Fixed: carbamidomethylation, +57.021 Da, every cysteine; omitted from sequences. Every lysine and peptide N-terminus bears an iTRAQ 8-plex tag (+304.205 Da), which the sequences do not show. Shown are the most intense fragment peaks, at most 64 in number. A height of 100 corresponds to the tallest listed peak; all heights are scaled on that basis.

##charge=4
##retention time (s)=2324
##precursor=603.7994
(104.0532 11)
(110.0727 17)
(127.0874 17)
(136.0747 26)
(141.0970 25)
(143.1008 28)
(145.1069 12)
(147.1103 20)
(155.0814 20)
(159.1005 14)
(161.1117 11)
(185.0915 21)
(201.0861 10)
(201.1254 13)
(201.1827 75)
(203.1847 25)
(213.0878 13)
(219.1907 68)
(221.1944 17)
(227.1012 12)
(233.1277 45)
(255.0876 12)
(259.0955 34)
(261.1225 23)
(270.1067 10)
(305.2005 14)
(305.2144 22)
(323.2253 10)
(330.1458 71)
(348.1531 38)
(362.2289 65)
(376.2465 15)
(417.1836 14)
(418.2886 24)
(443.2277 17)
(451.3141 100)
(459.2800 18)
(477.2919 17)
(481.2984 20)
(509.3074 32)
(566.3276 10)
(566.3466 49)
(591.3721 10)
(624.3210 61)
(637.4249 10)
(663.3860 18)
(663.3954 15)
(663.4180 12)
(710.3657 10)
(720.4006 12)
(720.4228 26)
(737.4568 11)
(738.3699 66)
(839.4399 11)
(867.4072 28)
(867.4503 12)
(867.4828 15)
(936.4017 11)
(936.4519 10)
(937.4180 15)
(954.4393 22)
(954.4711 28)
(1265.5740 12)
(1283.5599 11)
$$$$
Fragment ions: 451.31 y1; 566.35 y2; 663.40 y3; 720.42 y4; 867.48 y5; 362.23 b1; 509.31 b2; 624.32 b3; 738.37 b4; 867.41 b5; 954.44 b6; 937.42 b6-NH3; 1283.56 b9-H2O; 481.30 a2; 270.11 internal-GPD; 330.15 internal-SPY-H2O; 348.15 internal-SPY; 104.05 imm. M; 136.07 imm. Y
First choice: GFDNESPYSIMFGPDK, probability 99%
Modified residues: only the fixed ones
Formula: C95[13C]14H162N24[15N]2O33S
Calculated mass: 2411.1929 Da
Explained intensity: 44%
Bond coverage: 11 of 15
Order not fixed by the main ion series: P7-M11

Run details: Sampled organism(s): Arachis hypogaea. Recorded for this sample: run type: fraction series; material: shell; extract: high-pH reversed-phase peptide fraction; itraq channels: mixed treatment conditions. The peptides result from digestion with trypsin. Spectra were acquired on TripleTOF 5600.